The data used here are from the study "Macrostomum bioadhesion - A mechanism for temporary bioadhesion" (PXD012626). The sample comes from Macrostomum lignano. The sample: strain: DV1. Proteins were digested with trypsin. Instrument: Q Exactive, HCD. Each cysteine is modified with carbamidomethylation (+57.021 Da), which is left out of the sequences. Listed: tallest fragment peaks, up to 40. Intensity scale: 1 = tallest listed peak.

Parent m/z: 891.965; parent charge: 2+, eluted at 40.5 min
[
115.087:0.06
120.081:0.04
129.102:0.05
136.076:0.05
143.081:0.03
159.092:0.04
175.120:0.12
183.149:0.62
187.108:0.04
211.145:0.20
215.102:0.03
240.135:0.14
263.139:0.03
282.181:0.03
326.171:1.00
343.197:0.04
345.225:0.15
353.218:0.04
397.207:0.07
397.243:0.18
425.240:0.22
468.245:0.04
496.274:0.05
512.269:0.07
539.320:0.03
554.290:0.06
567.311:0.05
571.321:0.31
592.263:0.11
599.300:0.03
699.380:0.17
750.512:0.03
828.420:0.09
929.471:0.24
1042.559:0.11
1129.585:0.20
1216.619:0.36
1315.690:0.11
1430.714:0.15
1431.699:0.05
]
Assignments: {"175.120": "y1", "345.225": "y3", "571.321": "y5", "699.380": "y6", "828.420": "y7", "929.471": "y8", "1042.559": "y9", "1129.585": "y10", "1216.619": "y11", "1315.690": "y12", "1430.714": "y13", "143.081": "b2", "240.135": "b3", "353.218": "b4", "468.245": "b5", "567.311": "b6", "554.290": "y5-NH3", "115.087": "a2", "539.320": "a6", "183.149": "internal-PI-CO", "187.108": "internal-VS", "211.145": "internal-PI", "215.102": "internal-DV", "282.181": "internal-API", "326.171": "internal-PID", "397.207": "internal-APID", "425.240": "internal-PIDV", "512.269": "internal-PIDVS", "599.300": "internal-PIDVSS"}
Top candidate: AAPIDVSSLTEQPEGIR, almost certain
Mods: none
Intensity explained: 88%
Bonds covered: 13 of 16
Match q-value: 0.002
Precursor neutral mass: 1781.915 Da
Specificity: one end was not made by the enzyme
Residues the ladder does not order: P13-E14, G15-I16